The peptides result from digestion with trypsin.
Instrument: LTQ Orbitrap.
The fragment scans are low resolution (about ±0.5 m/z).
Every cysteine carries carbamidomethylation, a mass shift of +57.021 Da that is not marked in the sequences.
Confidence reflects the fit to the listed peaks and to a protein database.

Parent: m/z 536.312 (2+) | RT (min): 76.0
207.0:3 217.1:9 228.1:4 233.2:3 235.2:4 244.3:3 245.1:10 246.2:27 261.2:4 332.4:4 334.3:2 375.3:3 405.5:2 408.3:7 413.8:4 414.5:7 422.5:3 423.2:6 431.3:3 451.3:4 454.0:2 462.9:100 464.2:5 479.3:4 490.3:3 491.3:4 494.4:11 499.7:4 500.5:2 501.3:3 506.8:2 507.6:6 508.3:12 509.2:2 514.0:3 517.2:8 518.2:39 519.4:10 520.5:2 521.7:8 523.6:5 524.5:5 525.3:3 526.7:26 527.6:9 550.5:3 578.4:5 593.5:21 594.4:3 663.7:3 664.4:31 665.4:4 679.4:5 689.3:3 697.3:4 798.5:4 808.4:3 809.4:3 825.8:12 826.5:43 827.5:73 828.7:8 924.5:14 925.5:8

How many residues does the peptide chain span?
A total of 9 residues.

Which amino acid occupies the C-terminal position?
K, lysine.

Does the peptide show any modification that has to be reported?
Yes, this peptide carries a heavy SILAC label on K9.

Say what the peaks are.
| m/z | ion |
|---|---|
| 494.4 | y4 |
| 593.5 | y5 |
| 664.4 | y6 |
| 827.5 | y7 |
| 924.5 | y8 |
| 462.9 | y8++ |
| 245.1 | b2 |
| 408.3 | b3 |
| 479.3 | b4 |
| 578.4 | b5 |
| 235.2 | y2-NH3 |
| 217.1 | a2 |
| 594.4 | y5 isotope |
| 665.4 | y6 isotope |
| 828.7 | y7 isotope |
| 925.5 | y8 isotope |

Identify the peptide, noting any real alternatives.
FPYAVLEVK[Label:13C(6)]
P(correct): 98%